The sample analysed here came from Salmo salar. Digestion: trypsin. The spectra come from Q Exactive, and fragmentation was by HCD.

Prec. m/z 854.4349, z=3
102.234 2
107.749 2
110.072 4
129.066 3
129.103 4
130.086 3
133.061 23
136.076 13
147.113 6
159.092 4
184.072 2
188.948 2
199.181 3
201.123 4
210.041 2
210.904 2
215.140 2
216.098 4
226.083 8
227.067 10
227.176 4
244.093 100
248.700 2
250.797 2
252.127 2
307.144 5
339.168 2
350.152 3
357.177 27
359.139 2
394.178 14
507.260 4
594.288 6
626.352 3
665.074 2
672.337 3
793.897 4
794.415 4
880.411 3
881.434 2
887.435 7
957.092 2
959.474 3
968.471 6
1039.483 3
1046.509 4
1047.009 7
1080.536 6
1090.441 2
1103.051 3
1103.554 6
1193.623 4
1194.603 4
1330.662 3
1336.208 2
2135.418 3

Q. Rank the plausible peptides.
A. DQILGVYWAGQHLSLNTASISC(+57.02)K
Match confidence: high, 99%

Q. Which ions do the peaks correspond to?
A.
y1	147.113
y2	307.144
y3	394.178
y4	507.260
y5	594.288
y8	880.411
y10	1080.536
y11	1193.623
y12	1330.662
y15^2	793.897
y17^2	968.471
y19^2	1046.509
y20^2	1103.051
b2	244.093
b3	357.177
b6	626.352
b10	1103.554
y1-H2O	129.103
y1-NH3	130.086
y17-H2O^2	959.474
b2-H2O	226.083
b2-NH3	227.067
b3-H2O	339.168
a2	216.098
internal-AG	129.066
internal-IL-CO	199.181
internal-LS	201.123
internal-IL	227.176
internal-YW	350.152
immonium H	110.072
immonium Y	136.076
immonium W	159.092
y19^2 M+1	1047.009

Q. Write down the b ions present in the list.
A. b2, b3, b6 and b10.